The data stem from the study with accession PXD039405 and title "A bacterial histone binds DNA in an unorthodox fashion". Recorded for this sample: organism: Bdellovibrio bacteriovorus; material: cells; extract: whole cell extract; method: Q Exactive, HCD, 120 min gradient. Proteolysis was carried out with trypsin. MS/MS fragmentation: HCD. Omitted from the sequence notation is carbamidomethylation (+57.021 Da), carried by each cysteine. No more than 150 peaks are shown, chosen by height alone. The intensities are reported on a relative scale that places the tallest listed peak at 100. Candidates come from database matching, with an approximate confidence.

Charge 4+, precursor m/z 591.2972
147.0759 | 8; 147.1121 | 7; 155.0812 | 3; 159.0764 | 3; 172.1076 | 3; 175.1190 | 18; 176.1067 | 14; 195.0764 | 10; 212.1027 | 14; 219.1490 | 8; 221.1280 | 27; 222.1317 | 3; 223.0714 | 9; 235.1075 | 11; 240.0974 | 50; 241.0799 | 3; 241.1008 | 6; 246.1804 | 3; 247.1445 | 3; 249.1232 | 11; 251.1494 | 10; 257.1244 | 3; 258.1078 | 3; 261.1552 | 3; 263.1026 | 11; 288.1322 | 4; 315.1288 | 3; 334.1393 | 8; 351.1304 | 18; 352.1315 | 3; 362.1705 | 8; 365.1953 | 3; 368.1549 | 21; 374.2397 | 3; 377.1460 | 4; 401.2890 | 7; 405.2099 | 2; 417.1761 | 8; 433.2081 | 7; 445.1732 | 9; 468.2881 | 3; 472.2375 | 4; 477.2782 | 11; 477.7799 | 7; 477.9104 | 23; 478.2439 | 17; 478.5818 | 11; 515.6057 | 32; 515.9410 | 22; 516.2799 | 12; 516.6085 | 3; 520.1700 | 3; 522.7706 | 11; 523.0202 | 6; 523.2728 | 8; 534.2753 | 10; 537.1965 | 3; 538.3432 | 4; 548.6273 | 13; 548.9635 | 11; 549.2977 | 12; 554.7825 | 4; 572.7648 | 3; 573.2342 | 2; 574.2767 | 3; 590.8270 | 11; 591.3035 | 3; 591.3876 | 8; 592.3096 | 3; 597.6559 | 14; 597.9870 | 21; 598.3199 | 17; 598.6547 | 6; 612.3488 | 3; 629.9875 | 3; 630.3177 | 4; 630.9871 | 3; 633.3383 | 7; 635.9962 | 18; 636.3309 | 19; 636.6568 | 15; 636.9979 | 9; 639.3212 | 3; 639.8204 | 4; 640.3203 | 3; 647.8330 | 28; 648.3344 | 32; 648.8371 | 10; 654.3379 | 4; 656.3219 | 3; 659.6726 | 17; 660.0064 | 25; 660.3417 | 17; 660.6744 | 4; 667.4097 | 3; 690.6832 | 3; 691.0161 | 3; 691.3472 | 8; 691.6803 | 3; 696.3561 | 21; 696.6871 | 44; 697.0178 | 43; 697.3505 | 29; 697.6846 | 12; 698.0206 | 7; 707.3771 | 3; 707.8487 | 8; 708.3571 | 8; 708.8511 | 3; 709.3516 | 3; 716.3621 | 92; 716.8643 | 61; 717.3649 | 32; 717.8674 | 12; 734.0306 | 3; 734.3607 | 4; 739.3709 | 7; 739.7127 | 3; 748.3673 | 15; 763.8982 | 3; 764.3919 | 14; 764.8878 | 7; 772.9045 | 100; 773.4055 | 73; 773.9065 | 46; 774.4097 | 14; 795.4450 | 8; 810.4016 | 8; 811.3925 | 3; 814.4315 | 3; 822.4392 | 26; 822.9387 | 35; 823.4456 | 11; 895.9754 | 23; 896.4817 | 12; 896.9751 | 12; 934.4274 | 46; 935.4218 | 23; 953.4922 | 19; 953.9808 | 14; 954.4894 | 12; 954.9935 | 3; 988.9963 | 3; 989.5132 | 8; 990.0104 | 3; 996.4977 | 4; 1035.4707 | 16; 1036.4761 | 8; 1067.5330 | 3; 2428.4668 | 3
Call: EQQADFVLHNNRDEQHLLR, almost certain
Modifications: none
Calculated mass: 2361.1574 Da
Share of listed intensity explained: 62%
Backbone bonds with an ion: 12 of 18
Precursor neutral mass: 2361.160 Da
Fragment assignments: y1 (175.1190); int. FV-28 (219.1490); int. DF-28 (235.1075); b2-18 (240.0974); b2-17 (241.0799); b2-18+i (241.1008); int. FV (247.1445); int. LH (251.1494); int. QQ (257.1244); b2 (258.1078); int. DF (263.1026); int. QAD (315.1288); int. ADF (334.1393); int. DFV (362.1705); int. LHN (365.1953); b3-18 (368.1549); y3 (401.2890); int. ADFV (433.2081); y11^3 (477.9104); y11^3+i (478.2439); y11^3+2i (478.5818); y12^3 (515.6057); y12^3+i (515.9410); y12^3+2i (516.2799); y4 (538.3432); y13^3 (548.6273); y13^3+i (548.9635); y13^3+2i (549.2977); y14^3 (597.6559); y14^3+i (597.9870); y14^3+2i (598.3199); y14^3+3i (598.6547); y15^3 (635.9962); y15^3+i (636.3309); y10-17^2 (639.3212); y10-17^2+i (639.8204); y10-17^2+2i (640.3203); y10^2 (647.8330); y10^2+i (648.3344); y10^2+2i (648.8371); y16^3 (659.6726); y16^3+i (660.0064); y16^3+2i (660.3417); y16^3+3i (660.6744); y11-17^2 (707.8487); y11^2 (716.3621); y11^2+i (716.8643); y11^2+2i (717.3649); y11^2+3i (717.8674); y12-18^2 (763.8982); y12-17^2 (764.3919); y12-17^2+i (764.8878); y12^2 (772.9045); y12^2+i (773.4055); y12^2+2i (773.9065); y12^2+3i (774.4097); y6 (795.4450); y13^2 (822.4392); y13^2+i (822.9387); y13^2+2i (823.4456); y14^2 (895.9754); y14^2+i (896.4817); y15^2 (953.4922); y16^2 (988.9963)
Probable second peptide in the scan: FTGEDVCLNK, charge 2, m/z 591.78; its peaks: y1 (147.1121); b2 (249.1232); y2 (261.1552); y3 (374.2397); y5 (633.3383); y6 (748.3673); y8 (934.4274); y9 (1035.4707)